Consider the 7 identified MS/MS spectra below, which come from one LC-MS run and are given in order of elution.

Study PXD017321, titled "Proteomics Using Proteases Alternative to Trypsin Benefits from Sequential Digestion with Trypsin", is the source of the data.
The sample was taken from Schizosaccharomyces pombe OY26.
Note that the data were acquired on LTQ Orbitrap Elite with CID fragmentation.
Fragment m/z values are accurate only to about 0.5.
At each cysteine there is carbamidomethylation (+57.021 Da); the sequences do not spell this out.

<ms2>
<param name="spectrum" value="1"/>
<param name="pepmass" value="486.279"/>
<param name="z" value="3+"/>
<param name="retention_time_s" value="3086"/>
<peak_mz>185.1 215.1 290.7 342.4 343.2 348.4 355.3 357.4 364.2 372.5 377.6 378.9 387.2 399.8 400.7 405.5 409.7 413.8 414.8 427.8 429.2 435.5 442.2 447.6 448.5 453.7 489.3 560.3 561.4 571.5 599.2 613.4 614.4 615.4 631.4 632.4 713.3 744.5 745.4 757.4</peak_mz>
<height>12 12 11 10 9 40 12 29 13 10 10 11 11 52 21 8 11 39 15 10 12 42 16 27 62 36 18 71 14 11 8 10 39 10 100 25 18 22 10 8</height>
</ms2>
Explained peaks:
m/z 631.4: y6
m/z 560.3: y5
m/z 348.4: b6-H2O++
m/z 413.8: b7++
m/z 614.4: b5
m/z 357.4: b6++ or b10+++
m/z 632.4: y6 isotope
m/z 744.5: y7
m/z 489.3: y4
m/z 713.3: b6
m/z 561.4: y5 isotope
m/z 387.2: b3
m/z 745.4: y7 isotope
m/z 615.4: b5 isotope
First choice: DDRVKVIAATNRV 99%
Elemental formula: C61H109N21O20
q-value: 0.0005
Protein match: 26S proteasome regulatory subunit 6A (tbp1, O14126)

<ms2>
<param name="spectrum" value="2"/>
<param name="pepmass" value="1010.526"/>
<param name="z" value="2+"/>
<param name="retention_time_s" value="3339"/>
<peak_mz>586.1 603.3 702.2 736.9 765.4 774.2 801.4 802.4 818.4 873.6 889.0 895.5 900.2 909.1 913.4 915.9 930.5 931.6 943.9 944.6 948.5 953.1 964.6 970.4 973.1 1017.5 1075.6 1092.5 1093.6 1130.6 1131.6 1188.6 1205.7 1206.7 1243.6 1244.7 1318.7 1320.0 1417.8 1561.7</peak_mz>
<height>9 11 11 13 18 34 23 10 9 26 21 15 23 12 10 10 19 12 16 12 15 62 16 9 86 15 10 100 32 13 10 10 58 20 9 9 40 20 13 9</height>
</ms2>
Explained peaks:
m/z 1092.5: y11
m/z 973.1: b18++
m/z 953.1: y18++
m/z 1205.7: y12
m/z 1318.7: y13
m/z 774.2: y15++
m/z 1093.6: y11 isotope
m/z 873.6: b16++
m/z 801.4: y8
m/z 1206.7: y12 isotope
m/z 930.5: y9-H2O
m/z 948.5: y9
m/z 1417.8: y14
m/z 931.6: y9-H2O isotope
m/z 909.1: b17++
m/z 702.2: b6
m/z 603.3: y12++ or b5
m/z 1075.6: y11-NH3
m/z 1188.6: y12-NH3
m/z 802.4: y8 isotope
m/z 586.1: b5-NH3
First choice: DENDEVLLSGFGRKGKAKG 99%
Elemental formula: C86H142N26O30
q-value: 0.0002
Protein match: Small ribosomal subunit protein uS12A (rps23, P0CT75)

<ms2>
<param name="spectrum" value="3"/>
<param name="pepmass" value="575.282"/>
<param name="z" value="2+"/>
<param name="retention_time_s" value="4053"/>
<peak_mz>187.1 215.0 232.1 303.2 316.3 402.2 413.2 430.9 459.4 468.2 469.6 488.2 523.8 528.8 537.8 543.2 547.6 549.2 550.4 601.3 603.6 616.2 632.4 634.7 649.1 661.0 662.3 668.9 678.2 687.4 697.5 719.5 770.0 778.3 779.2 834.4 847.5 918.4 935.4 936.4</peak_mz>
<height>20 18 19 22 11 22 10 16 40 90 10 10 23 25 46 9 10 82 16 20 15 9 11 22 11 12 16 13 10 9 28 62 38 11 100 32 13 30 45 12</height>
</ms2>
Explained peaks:
m/z 468.2: y9++
m/z 549.2: y5
m/z 719.5: y7
m/z 537.8: b10++
m/z 935.4: y9
m/z 459.4: y9-H2O++
m/z 834.4: y8
m/z 918.4: b9
m/z 303.2: y3
m/z 402.2: y4
m/z 187.1: a2
m/z 601.3: b6
m/z 232.1: y2
m/z 215.0: b2
m/z 550.4: y5 isotope
m/z 662.3: y6
m/z 847.5: b8
m/z 936.4: y9 isotope
m/z 413.2: b4-H2O
m/z 488.2: b5
First choice: DVTDGIM[+15.9949]VARG 99%
Elemental formula: C46H80N14O18S
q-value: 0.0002
Protein match: Pyruvate kinase (pyk1, Q10208)

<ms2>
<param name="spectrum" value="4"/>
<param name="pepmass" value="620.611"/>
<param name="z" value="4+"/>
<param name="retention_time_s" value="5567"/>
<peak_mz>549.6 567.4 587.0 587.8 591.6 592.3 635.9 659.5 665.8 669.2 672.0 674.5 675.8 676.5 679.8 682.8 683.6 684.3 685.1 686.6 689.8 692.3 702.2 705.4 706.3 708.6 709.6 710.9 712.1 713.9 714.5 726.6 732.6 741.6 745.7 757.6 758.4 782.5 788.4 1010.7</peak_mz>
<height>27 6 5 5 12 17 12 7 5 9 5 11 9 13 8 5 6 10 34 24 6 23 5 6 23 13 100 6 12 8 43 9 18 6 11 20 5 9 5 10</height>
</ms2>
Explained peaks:
m/z 549.6: b10++
m/z 692.3: y13++
m/z 745.7: b21+++
m/z 1010.7: b19++
First choice: DGLKLAREVDPEGLRTIGVLTKV 90%
Elemental formula: C109H191N31O34
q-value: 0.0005
Protein match: Vacuolar protein sorting-associated protein 1 (vps1, Q9URZ5)

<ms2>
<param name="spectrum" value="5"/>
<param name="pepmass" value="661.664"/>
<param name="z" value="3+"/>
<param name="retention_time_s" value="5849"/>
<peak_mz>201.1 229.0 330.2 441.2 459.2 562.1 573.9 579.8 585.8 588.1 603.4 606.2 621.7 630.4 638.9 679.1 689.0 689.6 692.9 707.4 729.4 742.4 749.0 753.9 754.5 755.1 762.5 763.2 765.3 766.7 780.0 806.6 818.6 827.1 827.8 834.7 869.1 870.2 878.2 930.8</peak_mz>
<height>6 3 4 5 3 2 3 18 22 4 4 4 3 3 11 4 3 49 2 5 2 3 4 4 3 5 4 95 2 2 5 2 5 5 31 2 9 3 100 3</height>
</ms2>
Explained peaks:
m/z 878.2: y16++
m/z 763.2: y14++
m/z 689.6: y13++
m/z 827.8: y15++
m/z 585.8: y16+++
m/z 579.8: y16-H2O+++
m/z 638.9: y12++
m/z 869.1: y16-H2O++
m/z 201.1: a2
m/z 441.2: b4-H2O
m/z 707.4: b6
m/z 606.2: b5
m/z 330.2: b3
m/z 229.0: b2
m/z 459.2: b4
First choice: DITEFTPLACAYARARGA 90%
Elemental formula: C86H135N25O27S
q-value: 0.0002
Protein match: Bifunctional purine biosynthesis protein ade10 (ade10, O74928)

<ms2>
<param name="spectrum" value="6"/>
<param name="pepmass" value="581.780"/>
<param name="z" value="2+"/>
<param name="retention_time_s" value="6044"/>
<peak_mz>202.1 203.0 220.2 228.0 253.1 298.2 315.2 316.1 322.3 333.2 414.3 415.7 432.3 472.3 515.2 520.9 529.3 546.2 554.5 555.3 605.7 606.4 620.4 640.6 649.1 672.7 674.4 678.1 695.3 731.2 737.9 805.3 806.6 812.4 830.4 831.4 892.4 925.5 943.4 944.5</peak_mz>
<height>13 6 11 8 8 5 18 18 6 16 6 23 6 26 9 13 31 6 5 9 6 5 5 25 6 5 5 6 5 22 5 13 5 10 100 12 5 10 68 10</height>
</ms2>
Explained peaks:
m/z 830.4: b7
m/z 943.4: b8
m/z 529.3: b9++
m/z 472.3: b8++
m/z 415.7: b7++
m/z 731.2: b6
m/z 316.1: y3-NH3
m/z 315.2: y3-H2O
m/z 333.2: y3
m/z 805.3: y7-H2O
m/z 202.1: y2-H2O
m/z 831.4: b7 isotope
m/z 220.2: y2
m/z 944.5: b8 isotope
m/z 925.5: b8-H2O
m/z 812.4: b7-H2O
m/z 515.2: y9-H2O++
m/z 253.1: b2
m/z 414.3: y4-H2O
m/z 432.3: y4
m/z 892.4: y8-H2O
First choice: DHSPFFVLNS 99%
Elemental formula: C54H75N13O16
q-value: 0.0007
Protein match: Mannose-1-phosphate guanyltransferase (mpg1, O74484)

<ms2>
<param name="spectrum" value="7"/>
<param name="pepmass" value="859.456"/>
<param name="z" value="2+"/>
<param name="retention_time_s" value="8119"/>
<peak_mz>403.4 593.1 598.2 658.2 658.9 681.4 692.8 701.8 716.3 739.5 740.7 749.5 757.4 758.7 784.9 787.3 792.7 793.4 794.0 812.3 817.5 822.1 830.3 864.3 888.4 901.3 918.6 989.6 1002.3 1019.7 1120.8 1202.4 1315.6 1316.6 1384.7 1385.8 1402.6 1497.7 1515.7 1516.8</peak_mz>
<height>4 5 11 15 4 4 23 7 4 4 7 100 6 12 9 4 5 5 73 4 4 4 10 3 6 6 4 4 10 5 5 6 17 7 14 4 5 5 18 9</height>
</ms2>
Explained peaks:
m/z 1515.7: b16
m/z 1315.6: b14
m/z 1384.7: b15-H2O
m/z 598.2: b7
m/z 1002.3: b11
m/z 830.3: b9
m/z 1516.8: b16 isotope
m/z 1316.6: b14 isotope
m/z 901.3: b10
m/z 888.4: y9
m/z 1202.4: b13
m/z 1402.6: b15
m/z 1497.7: b16-H2O
m/z 812.3: b9-H2O
m/z 1385.8: b15-H2O isotope
m/z 716.3: y7
m/z 681.4: b8-H2O
m/z 817.5: y8
m/z 403.4: y4
First choice: DGPSAGITMATSLLSLAL 99%
Elemental formula: C74H128N18O26S
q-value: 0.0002
Protein match: Lon protease homolog, mitochondrial (pim1, Q09769)